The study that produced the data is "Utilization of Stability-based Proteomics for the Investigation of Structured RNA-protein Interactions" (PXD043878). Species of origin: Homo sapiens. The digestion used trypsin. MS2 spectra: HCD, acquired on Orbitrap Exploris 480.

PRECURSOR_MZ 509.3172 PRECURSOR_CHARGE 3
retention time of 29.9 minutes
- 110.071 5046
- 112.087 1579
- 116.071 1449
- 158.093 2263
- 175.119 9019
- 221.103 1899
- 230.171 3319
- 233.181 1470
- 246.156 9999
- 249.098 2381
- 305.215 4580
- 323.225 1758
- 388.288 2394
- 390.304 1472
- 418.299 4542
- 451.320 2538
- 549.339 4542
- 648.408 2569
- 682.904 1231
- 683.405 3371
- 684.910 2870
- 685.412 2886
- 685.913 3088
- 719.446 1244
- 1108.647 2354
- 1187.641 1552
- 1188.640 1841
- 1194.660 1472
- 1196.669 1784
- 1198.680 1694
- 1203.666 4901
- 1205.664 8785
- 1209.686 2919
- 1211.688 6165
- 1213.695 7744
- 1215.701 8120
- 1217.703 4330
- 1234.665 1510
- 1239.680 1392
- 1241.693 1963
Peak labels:
175.119,y1+ +R
246.156,y2+ +A
1108.647,y7+
418.299,b1+ +(tmtpro)-L
549.339,b2+ +M
648.408,b3+ +V
719.446,b4+ +A
158.093,y1-NH3+
390.304,a1+
112.087,Imm-R-NH3
305.215,intact tag
Matches:
#1 (tmtpro)-LMVAK(tmtpro)EAR | 0.99
Chemical formula: C55[13C]14H122N14[15N]4O17S
Cleavages seen: 6 of 7